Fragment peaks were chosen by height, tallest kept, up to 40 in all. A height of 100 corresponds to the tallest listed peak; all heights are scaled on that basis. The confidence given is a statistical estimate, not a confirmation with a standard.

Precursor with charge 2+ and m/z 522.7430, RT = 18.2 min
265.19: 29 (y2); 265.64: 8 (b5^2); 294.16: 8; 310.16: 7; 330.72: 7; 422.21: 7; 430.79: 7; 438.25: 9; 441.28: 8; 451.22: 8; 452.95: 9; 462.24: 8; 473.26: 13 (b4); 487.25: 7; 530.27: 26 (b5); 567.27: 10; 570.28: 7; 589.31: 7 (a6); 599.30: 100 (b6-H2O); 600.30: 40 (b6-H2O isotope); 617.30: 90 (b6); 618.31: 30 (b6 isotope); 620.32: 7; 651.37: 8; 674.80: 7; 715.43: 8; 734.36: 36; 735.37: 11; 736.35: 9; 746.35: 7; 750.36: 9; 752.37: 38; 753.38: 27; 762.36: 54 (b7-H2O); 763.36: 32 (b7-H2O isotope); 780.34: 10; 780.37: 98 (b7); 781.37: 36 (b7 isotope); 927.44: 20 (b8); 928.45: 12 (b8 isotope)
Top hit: HSTFGSYFV, 99%
Modified residues: none | Calculated monoisotopic mass: 1043.4712 Da | Error: +0.2 ppm | Intensity explained: 68% | Cleavages seen: 5 of 8 | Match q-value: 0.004 | Protein match: Dipeptidyl aminopeptidase B (DAP2, P18962) | Protein positions: 166-174 | Cleavage: one end was not made by the enzyme

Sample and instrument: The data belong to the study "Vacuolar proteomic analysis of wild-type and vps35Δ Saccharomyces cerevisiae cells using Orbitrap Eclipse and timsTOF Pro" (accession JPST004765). The sample was sourced from Saccharomyces cerevisiae. Sample conditions: strain: BY4741; material: isolated vacuoles; genotype: wild type; time: stationary phase. Proteolytic enzyme: trypsin. MS2 resolution: low (0.5 m/z tolerance).